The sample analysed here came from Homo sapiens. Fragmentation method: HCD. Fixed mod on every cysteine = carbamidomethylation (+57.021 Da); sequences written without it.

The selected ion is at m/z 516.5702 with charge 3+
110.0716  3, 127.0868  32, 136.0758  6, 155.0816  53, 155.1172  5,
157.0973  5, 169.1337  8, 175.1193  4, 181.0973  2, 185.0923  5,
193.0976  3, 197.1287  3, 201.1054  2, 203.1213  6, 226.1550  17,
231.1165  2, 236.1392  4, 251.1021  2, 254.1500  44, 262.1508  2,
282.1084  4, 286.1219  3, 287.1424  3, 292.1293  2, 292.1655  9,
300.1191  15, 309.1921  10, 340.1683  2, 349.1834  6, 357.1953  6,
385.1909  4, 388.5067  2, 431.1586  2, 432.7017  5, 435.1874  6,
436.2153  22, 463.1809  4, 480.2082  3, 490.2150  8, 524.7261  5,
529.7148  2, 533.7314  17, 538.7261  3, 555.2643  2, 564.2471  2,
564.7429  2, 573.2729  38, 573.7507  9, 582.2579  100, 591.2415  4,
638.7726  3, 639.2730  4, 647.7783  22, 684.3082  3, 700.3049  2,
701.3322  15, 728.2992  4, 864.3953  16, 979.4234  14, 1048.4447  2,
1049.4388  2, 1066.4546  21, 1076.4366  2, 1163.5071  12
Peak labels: 175.1193 y1 +R, 262.1508 y2 +S, 349.1834 y3 +S, 436.2153 y4 +S, 573.2729 y5 +H, 287.1424 y5++, 701.3322 y6 +Q, 864.3953 y7 +Y, 432.7017 y7++, 979.4234 y8 +D, 490.2150 y8++, 1066.4546 y9 +S, 533.7314 y9++, 1163.5071 y10 +P, 582.2579 y10++, 647.7783 y11++ +M, 155.0816 b2 +GP, 254.1500 b3 +V, 385.1909 b4 +M, 684.3082 b7 +PSD, 555.2643 y5-H2O, 1048.4447 y9-H2O, 524.7261 y9-H2O++, 638.7726 y11-H2O++, 236.1392 b3-H2O, 127.0868 a2, 226.1550 a3, 357.1953 a4, 157.0973 int(PS-CO), 169.1337 int(PV-CO), 185.0923 int(PS), 197.1287 int(PV), 203.1213 int(VM-CO), 231.1165 int(VM), 282.1084 int(PSD-H2O), 292.1293 int(YQ), 300.1191 int(PSD), 431.1586 int(MPSD), 463.1809 int(PSDY), 591.2415 int(PSDYQ), 728.2992 int(PSDYQH), 110.0716 imm. H, 136.0758 imm. Y, 639.2730 y11-H2O++ M+1
Shortlist: {"GPVMPSDYQHSSSR": "near certain"}
Formula: C64H98N20O23S; Theoretical neutral mass: 1546.6834 Da; Matched intensity: 88%; Backbone bonds with an ion: 12 of 13; Protein: Cyclin-dependent kinase 19 (CDK19, Q9BWU1); Residues: 451-464; Protein's organism: Homo sapiens; Neutral mass: 1546.689 Da